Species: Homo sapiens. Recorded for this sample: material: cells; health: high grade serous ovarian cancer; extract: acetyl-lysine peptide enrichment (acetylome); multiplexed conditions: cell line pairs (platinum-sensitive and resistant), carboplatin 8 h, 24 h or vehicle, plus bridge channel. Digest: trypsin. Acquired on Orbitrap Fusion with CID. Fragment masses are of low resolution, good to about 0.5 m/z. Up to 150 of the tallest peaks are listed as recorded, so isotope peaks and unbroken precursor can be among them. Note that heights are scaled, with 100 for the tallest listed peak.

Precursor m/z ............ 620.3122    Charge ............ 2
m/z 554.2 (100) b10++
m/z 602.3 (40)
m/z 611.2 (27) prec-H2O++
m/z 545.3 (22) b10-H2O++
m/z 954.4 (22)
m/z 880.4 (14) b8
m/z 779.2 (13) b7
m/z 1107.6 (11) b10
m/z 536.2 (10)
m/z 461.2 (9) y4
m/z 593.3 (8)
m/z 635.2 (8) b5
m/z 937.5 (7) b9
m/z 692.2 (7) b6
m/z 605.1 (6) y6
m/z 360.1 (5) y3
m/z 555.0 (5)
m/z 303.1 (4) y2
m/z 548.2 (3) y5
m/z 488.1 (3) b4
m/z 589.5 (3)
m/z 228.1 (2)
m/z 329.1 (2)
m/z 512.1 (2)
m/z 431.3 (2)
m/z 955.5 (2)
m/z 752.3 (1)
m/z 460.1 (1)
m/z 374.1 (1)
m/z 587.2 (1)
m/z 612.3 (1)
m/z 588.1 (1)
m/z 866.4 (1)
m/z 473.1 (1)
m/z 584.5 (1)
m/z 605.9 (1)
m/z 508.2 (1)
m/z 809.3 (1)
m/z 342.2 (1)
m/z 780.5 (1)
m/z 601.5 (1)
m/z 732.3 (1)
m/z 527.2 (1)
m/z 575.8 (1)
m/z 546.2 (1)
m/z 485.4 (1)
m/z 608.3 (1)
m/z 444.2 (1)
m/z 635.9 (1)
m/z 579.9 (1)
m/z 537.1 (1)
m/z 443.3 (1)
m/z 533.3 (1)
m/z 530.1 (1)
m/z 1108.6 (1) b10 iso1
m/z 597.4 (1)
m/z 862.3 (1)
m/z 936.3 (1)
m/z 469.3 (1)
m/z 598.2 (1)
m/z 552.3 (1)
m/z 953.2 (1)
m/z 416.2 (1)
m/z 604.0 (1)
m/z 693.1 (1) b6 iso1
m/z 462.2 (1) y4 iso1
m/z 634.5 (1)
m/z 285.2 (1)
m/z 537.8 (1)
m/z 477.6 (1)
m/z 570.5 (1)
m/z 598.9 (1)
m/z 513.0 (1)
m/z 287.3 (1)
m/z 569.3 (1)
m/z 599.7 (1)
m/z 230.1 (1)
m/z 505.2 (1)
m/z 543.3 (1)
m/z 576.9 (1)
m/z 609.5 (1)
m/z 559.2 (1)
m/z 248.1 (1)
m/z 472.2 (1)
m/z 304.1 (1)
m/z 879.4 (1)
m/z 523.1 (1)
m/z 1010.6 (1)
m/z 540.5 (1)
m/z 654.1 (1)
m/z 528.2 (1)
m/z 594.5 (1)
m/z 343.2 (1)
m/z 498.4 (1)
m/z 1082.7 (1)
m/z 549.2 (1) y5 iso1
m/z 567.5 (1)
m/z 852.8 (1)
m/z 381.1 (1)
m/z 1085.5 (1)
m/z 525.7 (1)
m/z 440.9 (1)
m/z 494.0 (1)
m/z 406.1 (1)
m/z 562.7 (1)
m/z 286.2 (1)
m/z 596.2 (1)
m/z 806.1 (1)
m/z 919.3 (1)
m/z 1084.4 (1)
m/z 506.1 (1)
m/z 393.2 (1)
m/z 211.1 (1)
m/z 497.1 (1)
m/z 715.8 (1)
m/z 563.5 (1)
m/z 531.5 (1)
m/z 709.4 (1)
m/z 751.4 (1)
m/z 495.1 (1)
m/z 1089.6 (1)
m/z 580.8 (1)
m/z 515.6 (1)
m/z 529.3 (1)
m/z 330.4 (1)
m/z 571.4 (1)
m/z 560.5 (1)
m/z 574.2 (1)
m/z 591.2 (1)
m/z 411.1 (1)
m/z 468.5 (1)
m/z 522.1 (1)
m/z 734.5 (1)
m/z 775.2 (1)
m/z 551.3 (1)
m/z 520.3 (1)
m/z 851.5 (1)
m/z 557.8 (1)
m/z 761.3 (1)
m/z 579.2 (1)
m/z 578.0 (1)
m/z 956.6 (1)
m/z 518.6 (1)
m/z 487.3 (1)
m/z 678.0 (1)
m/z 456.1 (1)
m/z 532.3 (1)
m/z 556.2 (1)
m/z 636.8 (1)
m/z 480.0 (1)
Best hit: [+229.1629]-GSGGFGSTGK[+42.0106]N
How sure: 99%
Modified residues: a TMT 6/10/11-plex tag on the N-terminus and acetylation on K10
Molecular formula: C49[13C]4H83N14[15N]O19
Theoretical neutral mass: 1238.6094 Da
Backbone bonds with an ion: 7 of 10
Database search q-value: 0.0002
Protein match: Deoxyuridine 5'-triphosphate nucleotidohydrolase, mitochondrial (DUT, P33316)
Observed mass: 1238.610 Da